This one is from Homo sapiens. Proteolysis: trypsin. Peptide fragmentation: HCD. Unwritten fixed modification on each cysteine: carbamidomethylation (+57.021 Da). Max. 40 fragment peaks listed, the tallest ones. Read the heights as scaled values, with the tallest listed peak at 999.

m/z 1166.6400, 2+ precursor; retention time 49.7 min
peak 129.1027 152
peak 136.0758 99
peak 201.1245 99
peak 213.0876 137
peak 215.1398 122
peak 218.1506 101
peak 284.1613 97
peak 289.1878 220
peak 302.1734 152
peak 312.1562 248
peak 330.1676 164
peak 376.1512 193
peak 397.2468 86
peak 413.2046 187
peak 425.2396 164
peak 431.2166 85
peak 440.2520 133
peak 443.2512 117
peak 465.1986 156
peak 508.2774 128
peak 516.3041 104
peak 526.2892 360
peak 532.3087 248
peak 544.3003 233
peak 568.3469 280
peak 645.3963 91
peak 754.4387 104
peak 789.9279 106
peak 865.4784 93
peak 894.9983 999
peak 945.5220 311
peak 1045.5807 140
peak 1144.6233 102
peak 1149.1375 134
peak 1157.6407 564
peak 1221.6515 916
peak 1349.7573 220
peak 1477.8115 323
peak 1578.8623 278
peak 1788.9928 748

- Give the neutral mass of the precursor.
  The expression (m/z − 1.00728) × 2 evaluates to 2331.265 Da.

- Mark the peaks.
  894.9983  y19++
1221.6515  y13
1788.9928  y19
1157.6407  p-H2O++
526.2892  b5-H2O
1477.8115  y16
945.5220  y20++
568.3469  int PITGAK
1578.8623  y17
532.3087  y6
312.1562  b3-H2O
544.3003  b5
1349.7573  y14
289.1878  y3
425.2396  b4-H2O
330.1676  b3
302.1734  a3
129.1027  y1-H2O
1045.5807  y22++
440.2520  int PITGA
215.1398  a2
443.2512  b4
789.9279  y17++
516.3041  a5
754.4387  b7
218.1506  y2
136.0758  immonium Y
201.1245  y2-NH3
865.4784  y9
645.3963  y7

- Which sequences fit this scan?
  ELSLTPITGAKPSATGYLGSVAAK
Probability: 90%